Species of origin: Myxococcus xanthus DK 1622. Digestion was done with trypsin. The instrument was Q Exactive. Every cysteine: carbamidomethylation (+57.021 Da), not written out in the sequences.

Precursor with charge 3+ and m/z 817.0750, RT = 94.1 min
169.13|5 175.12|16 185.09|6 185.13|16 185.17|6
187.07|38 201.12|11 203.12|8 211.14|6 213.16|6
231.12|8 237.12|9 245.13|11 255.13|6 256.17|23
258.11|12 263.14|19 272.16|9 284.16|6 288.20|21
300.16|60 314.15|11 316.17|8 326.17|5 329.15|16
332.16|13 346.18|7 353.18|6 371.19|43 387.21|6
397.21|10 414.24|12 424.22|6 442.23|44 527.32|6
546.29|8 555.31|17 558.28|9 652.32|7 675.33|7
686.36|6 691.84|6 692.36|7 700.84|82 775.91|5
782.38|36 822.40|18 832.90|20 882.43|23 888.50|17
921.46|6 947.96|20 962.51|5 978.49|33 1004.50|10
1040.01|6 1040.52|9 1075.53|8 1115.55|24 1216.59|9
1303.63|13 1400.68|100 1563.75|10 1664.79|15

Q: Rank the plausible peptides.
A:
  DALAALMVTYPSTHGVFEEEIR 99%

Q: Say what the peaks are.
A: 175.12 = y1; 185.09 = int. PS; 185.13 = int. AL; 187.07 = b2; 201.12 = int. VT; 203.12 = int. MV-28; 231.12 = int. MV; 245.13 = int. LM; 256.17 = int. ALA; 272.16 = a3; 288.20 = y2; 300.16 = b3; 314.15 = int. MVT-18; 316.17 = int. ALM; 332.16 = int. MVT; 353.18 = b4-18; 371.19 = b4; 387.21 = int. AALM; 414.24 = a5; 424.22 = b5-18; 442.23 = b5; 527.32 = a6; 546.29 = y4; 555.31 = b6; 558.28 = y9^2; 652.32 = y11^2; 675.33 = y5; 686.36 = b7; 691.84 = y12-18^2; 700.84 = y12^2; 782.38 = y13^2; 822.40 = y6; 832.90 = y14^2; 882.43 = y15^2; 921.46 = y7; 947.96 = y16^2; 978.49 = y8; 1004.50 = y17^2; 1040.01 = y18^2; 1040.52 = y18^2 13C; 1075.53 = y19^2; 1115.55 = y9; 1216.59 = y10; 1303.63 = y11; 1400.68 = y12; 1563.75 = y13; 1664.79 = y14

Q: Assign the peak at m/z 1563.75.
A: You are looking at y13 at m/z 1563.75, which corresponds to the last 13 residues (YPSTHGVFEEEIR), charge 1+.